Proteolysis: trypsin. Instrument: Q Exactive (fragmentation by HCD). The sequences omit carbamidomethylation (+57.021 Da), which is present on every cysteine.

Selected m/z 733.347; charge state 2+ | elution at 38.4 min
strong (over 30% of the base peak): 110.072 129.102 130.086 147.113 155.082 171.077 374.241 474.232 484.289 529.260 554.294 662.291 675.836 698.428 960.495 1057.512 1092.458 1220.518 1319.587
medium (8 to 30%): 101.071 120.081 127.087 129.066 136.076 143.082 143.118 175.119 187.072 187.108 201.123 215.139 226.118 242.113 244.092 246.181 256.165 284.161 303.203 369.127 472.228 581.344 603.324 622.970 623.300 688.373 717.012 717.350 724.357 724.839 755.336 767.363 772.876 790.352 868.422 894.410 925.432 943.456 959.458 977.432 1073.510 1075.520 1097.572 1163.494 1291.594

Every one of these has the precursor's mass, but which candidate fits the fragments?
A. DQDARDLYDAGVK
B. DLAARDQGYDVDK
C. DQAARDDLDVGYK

The answer is A. Matches (b and y ions) = 12 for A, 3 for B and 4 for C.

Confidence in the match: almost certain, 99%
Matched peaks: {"147.113": "y1 +K", "246.181": "y2 +V", "303.203": "y3 +G", "374.241": "y4 +A", "554.294": "y10^2+", "675.836": "y12^2+ +QD", "244.092": "b2 +DQ", "977.432": "b8", "1092.458": "b9 +D", "1163.494": "b10 +A", "1220.518": "b11 +G", "1319.587": "b12 +V", "129.102": "y1-18", "130.086": "y1-17", "1291.594": "a12", "724.839": "parent-17^2+", "101.071": "imm. Q", "136.076": "imm. Y"}